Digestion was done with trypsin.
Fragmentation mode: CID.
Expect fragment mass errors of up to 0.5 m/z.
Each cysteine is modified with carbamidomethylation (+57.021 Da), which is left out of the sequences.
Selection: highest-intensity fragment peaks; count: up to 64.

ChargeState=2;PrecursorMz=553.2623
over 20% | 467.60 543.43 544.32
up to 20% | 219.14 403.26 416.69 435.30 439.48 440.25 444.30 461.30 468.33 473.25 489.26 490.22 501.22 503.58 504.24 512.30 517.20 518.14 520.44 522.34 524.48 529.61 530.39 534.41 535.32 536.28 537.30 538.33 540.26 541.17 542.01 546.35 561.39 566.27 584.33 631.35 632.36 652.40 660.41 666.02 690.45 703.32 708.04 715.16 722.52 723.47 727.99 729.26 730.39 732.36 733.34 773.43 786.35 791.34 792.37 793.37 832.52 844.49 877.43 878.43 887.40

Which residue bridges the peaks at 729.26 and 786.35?
Here the gap is 57.09, a match for glycine (G) with its residue mass of 57.02.

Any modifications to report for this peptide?
Negative.

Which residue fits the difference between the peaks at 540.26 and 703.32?
It works out to 163.06, which fits tyrosine (Y) (residue mass 163.06).

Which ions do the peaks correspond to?
b2+ at 219.14; y3+ at 403.26; y7++ at 444.30; b5+ at 540.26; precursor-H2O++ at 544.32; y4+ at 566.27; b6+ at 703.32; y5+ at 729.26; y6+ at 786.35; y7+ at 887.40

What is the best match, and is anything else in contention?
FATGYYMPR - 0.98

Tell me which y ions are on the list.
y3, y4, y5, y6 and y7.

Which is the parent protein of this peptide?
Integral membrane protein 2 (CGI_10013989, K1Q9X9), residues 252 to 260; number of other genes with the same peptide: 6.